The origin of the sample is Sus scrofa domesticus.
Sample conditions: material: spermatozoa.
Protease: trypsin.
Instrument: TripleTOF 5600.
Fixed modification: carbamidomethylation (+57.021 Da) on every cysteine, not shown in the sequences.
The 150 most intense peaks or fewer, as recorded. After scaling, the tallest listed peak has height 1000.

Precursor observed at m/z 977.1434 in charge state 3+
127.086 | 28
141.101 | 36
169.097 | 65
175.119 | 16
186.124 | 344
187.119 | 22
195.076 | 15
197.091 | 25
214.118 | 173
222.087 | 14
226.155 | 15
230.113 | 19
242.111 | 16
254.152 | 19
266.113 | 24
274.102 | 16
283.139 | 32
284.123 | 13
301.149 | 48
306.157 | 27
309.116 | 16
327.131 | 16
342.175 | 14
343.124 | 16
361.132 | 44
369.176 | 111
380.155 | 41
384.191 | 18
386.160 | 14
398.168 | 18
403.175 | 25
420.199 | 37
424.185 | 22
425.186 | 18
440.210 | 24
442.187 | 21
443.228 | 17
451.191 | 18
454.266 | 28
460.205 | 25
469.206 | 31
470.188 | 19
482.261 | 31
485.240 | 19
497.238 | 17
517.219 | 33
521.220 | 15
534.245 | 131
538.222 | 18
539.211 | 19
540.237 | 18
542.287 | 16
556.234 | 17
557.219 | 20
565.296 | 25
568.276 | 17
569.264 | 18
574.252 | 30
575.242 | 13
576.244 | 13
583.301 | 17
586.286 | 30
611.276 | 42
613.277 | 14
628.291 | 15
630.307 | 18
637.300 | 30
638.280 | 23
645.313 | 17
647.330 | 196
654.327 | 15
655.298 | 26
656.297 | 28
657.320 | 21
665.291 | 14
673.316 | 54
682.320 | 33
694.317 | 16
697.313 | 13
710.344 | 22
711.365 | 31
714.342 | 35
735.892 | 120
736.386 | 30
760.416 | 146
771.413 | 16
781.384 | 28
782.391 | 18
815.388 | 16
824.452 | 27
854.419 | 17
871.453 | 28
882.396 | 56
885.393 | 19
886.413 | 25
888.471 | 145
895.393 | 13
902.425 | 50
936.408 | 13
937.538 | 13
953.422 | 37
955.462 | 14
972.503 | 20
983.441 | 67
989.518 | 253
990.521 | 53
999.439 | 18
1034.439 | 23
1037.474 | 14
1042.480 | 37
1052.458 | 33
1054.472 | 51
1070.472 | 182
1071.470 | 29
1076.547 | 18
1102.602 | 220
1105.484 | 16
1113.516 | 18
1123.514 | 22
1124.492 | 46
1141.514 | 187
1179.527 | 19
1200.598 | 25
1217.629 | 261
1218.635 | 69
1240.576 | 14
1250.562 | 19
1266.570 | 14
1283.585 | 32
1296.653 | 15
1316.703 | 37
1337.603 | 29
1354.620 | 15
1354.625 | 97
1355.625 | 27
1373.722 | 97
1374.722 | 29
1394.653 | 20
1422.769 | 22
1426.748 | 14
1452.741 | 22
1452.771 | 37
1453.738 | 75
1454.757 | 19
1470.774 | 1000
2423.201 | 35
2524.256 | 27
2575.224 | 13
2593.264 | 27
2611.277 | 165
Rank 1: GEPAGAAWAAGGSFASAPGDVAGGLGLSVDSAR
Posterior probability: 30%
Close rivals: GEPAGAAWAAGGSFASPAGDVAGGLGLSVDSAR (30%); LTQDEEGNAKLQQHQLITVTMSSDSR (15%); none of these (25%)
Measured neutral mass: 2928.408 Da
Peaks accounted for (best match): 175.119: y1, 735.892: y16²⁺, 771.413: y17²⁺, 1102.602: y12, 1316.703: y14, 1373.722: y15, 1374.722: y15 13C, 1452.771: y16-H2O, 1453.738: y16-NH3, 1470.774: y16